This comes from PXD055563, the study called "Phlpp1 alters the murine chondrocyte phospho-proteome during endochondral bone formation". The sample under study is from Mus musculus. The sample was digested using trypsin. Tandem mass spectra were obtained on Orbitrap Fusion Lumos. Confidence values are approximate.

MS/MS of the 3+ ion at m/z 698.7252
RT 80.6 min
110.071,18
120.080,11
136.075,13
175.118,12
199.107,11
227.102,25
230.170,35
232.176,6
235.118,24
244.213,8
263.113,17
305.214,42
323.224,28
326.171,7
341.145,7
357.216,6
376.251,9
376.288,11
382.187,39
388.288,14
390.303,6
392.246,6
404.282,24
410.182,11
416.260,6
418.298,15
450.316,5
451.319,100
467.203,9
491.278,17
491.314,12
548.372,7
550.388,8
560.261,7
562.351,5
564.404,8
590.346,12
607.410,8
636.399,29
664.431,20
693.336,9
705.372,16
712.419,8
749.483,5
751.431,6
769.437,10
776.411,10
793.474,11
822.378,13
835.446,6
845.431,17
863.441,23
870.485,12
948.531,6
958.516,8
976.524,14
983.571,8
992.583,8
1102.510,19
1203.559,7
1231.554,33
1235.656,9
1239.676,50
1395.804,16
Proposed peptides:
- [TMTpro]-ADVDASLPEVEGGVK[TMTpro], high, 99%
Mods: a TMTpro tag on the N-terminus and a TMTpro tag on K15 | Calculated monoisotopic mass: 2093.1501 Da | Backbone bonds with an ion: 12 of 14 | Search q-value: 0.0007 | Protein: AHNAK nucleoprotein (Ahnak, E9Q616) | Taxon: Mus musculus | Order not fixed by the main ion series: P8-V10
Interpreted peaks: tag ion at 305.214, int(PEV) at 326.171, b(1) at 376.251, y(1) at 451.319, b(2) at 491.278, y(2) at 550.388, a(3) at 562.351, b(3) at 590.346, y(3) at 607.410, y(4) at 664.431, b(4) at 705.372, b(5) at 776.411, y(5) at 793.474, a(6) at 835.446, b(6)-H2O at 845.431, b(6) at 863.441, a(7) at 948.531, b(7)-H2O at 958.516, b(7) at 976.524